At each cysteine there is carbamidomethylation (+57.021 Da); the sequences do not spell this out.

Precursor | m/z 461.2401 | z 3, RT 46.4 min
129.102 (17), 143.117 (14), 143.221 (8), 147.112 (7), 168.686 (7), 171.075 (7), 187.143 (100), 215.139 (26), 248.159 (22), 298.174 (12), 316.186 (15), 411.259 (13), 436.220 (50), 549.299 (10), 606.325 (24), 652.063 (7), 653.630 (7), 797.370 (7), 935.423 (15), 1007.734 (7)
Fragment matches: y1 +K (147.112); y2 +T (248.159); y4 +GM (436.220); y5 +I (549.299); y6 +G (606.325); b2 +TL (215.139); b3 +T (316.186); y1-H2O (129.102); y9-H2O (935.423); b3-H2O (298.174); b4-H2O (411.259); a2 (187.143)
Leading candidate: TLTIMDTGIGMTK (99%)
Molecular formula: C58H104N14O20S2 | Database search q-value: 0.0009 | Protein's organism: Caenorhabditis elegans

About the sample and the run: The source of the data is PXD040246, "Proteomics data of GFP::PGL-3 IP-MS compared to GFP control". Origin (species): Caenorhabditis elegans. The sample: material: embryos; treatment: heat stress (26 °C); extract: GFP-Trap immunoprecipitation. Protease for the digest: trypsin. Recorded with HCD fragmentation (instrument: Orbitrap Exploris 480).